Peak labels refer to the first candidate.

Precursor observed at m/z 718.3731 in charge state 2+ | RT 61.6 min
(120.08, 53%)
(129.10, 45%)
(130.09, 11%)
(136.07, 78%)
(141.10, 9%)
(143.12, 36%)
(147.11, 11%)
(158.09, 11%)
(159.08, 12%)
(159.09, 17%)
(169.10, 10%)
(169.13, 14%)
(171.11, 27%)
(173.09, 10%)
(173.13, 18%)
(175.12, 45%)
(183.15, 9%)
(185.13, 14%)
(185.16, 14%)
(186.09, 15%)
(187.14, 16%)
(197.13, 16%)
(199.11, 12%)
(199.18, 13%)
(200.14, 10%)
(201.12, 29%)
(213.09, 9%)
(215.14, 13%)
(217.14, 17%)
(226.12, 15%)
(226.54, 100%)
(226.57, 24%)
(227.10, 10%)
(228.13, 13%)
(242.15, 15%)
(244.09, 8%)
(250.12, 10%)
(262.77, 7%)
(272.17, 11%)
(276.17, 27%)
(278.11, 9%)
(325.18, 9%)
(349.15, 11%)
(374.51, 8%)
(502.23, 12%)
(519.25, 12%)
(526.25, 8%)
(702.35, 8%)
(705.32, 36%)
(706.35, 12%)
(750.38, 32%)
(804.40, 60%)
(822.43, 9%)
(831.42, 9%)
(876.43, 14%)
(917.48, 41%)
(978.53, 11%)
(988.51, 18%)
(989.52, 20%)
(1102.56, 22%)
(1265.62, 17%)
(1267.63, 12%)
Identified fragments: 158.09 y1-NH3, 159.09 imm(W), 169.13 a2, 175.12 y1, 197.13 b2, 276.17 y2, 519.25 y4, 705.32 y5, 804.40 y6, 917.48 y7, 988.51 y8, 989.52 y8 isotope, 1102.56 y9
Best match: PVHNAIVWQDTR
P(correct): 0.99
Mods: none; Formula: C64H98N20O18; Theoretical neutral mass: 1434.7368 Da; Matched intensity: 28%; Cleavages seen: 9 of 11; Precursor neutral mass: 1434.732 Da; Peptide ends: one end was not made by the enzyme

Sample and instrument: Experimental condition: material: tomb wall material. Digest: trypsin. Spectra were recorded on Orbitrap Exploris 480 using HCD fragmentation.